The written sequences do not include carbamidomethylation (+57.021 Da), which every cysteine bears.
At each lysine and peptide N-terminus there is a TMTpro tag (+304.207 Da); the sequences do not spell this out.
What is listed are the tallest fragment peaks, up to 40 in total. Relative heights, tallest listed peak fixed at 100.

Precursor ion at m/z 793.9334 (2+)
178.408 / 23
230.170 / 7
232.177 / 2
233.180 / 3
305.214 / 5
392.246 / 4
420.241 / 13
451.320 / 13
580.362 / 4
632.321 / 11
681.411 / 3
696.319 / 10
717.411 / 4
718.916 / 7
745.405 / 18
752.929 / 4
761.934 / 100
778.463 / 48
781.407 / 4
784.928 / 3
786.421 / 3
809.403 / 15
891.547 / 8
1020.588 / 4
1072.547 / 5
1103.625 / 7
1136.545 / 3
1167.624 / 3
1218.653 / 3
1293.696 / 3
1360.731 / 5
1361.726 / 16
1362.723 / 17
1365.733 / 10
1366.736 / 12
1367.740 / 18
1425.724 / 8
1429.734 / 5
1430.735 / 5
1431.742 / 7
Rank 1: DM[Oxidation]ELPTEK, 0.99
Modifications: oxidation on M2; Theoretical neutral mass: 1585.8519 Da; Precursor error: +0.2 ppm; Bonds covered: 7 of 7; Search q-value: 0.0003; Neutral mass: 1585.852 Da; Stretches of unproven order: none
Fragment assignments: tag ion at 305.214, a1 at 392.246, b1 at 420.241, y1 at 451.320, y2 at 580.362, b3-CH4SO at 632.321, y3 at 681.411, b3 at 696.319, b4-CH4SO at 745.405, precursor-CH4SO(2+) at 761.934, y4 at 778.463, a4 at 781.407, precursor-H2O(2+) at 784.928, b4 at 809.403, y5 at 891.547, y6 at 1020.588, b7-CH4SO at 1072.547, y7-CH4SO at 1103.625, b7 at 1136.545, y7 at 1167.624

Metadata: Sample origin: Homo sapiens. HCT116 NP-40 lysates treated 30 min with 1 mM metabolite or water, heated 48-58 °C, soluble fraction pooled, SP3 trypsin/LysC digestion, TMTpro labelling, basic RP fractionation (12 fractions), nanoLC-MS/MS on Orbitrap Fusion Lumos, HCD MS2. The sample: strain: HCT116; material: cell lysate; extract: soluble fraction after 48-58 °C heat gradient; multiplexed treatments: water control, O-acetyl-ADP-ribose, ADP-ribose, nicotinamide, NAD, AMP (1 mM each). Cleavage enzyme: trypsin. Precursors were fragmented using HCD; instrument: Orbitrap Fusion Lumos.